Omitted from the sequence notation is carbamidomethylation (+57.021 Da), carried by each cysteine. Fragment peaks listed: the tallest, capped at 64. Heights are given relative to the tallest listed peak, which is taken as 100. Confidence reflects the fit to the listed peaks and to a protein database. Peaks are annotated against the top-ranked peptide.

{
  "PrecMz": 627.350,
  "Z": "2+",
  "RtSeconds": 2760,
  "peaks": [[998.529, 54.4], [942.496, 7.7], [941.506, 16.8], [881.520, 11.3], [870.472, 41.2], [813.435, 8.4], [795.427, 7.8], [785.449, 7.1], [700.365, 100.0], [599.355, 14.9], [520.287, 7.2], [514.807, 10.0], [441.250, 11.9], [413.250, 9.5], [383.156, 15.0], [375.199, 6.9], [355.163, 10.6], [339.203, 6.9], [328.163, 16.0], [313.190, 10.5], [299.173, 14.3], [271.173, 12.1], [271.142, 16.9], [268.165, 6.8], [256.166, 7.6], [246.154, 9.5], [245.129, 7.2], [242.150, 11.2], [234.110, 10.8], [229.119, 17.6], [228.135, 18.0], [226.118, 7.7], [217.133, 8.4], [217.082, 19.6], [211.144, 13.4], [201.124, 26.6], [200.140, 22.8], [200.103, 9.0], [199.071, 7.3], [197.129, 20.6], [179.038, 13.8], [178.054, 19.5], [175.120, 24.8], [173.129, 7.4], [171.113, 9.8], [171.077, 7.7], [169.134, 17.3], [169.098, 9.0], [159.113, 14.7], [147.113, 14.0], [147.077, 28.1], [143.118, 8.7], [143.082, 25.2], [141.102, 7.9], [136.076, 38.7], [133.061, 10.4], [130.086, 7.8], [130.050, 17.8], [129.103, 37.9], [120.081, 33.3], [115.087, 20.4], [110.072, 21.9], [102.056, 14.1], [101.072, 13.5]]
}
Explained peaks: 175.120 y1 +R, 246.154 y2 +A, 375.199 y3 +E, 700.365 y6 +PVE, 870.472 y8 +GL, 941.506 y9 +A, 998.529 y10 +G, 143.082 b2 +AA, 256.166 b3 +I, 313.190 b4 +G, 441.250 b6 +AG, 795.427 y7-H2O, 115.087 a2, 413.250 a6, 242.150 internal AIG, 268.165 internal GLP, 299.173 internal IGAG, 339.203 internal AGLP, 102.056 imm. E
First choice: AAIGAGLPVEEAR [0.99]
Modified residues: none
Theoretical neutral mass: 1252.6776 Da
Precursor neutral mass: 1252.685 Da
Order taken from the database: P8-E10

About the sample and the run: Protease used: trypsin. Acquisition: HCD on Q Exactive.